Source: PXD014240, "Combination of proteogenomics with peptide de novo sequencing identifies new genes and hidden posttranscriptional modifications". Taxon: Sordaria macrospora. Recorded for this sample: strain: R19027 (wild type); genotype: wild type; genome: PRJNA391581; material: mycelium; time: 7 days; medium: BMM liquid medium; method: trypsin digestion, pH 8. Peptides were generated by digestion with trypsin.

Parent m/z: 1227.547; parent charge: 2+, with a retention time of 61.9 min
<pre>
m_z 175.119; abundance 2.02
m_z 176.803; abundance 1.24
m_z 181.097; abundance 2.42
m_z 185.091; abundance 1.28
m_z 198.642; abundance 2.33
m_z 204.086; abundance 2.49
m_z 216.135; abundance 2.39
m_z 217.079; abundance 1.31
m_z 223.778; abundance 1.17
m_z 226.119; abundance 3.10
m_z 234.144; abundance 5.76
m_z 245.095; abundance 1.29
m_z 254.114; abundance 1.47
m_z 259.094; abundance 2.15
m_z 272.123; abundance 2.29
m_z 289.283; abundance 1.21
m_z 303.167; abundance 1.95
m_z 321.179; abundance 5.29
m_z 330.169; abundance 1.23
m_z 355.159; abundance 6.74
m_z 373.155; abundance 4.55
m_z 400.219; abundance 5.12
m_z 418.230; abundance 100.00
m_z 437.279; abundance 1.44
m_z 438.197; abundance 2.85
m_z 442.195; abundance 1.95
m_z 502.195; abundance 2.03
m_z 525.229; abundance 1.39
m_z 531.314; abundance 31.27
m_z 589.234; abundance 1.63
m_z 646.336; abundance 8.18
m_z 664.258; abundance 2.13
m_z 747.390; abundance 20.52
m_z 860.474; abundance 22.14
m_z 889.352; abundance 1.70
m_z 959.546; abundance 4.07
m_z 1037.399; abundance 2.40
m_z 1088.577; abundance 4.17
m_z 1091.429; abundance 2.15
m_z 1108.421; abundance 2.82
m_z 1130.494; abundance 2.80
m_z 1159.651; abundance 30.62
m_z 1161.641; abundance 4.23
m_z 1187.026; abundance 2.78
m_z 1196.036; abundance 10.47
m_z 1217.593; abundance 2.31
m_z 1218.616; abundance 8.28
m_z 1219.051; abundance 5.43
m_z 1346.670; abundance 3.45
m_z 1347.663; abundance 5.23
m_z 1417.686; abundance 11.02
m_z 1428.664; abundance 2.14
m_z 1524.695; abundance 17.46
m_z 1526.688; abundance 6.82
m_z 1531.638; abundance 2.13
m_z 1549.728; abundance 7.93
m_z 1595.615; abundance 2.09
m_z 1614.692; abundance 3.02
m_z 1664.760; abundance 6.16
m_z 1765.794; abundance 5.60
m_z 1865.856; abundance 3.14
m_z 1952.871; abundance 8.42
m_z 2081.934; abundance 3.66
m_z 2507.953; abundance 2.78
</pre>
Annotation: y2 +SK = 234.144, y3 +S = 321.179, y4 +P = 418.230, y5 +I = 531.314, y6 +D = 646.336, y7 +T = 747.390, y8 +L = 860.474, y9 +V = 959.546, y10 +E = 1088.577, y12 +EE = 1346.670, y13 +A = 1417.686, y17 = 1865.856, y18 +S = 1952.871, y19 +E = 2081.934, b2 +M(ox)P = 245.095, b3 +Q = 373.155, b4 +E = 502.195, b5 +S = 589.234, b9 = 1037.399, b10 +A = 1108.421, y2-18 = 216.135, y3-18 = 303.167, y4-18 = 400.219, b2-64 = 181.097, b4-64 = 438.197, b5-64 = 525.229, parent-17^2+ = 1219.051, int(PS) = 185.091, int(PQ) = 226.119, int(PSS-18) = 254.114, int(EE) = 259.094, int(PSS) = 272.123, int(LTD) = 330.169, int(PQE) = 355.159, int(PQES) = 442.195, y12 iso1 = 1347.663
Peptide candidates:
  M(ox)PQESTTDMAEEEVLTDIPSSK (very strong)
Monoisotopic mass: 2453.0826 Da; Share of listed intensity explained: 68%; Cleavages seen: 15 of 21; Source protein: Conidiation-specific protein 6 (SMACR_03185, A0A8S9A3E4); Residues: 70-91; Species: Sordaria macrospora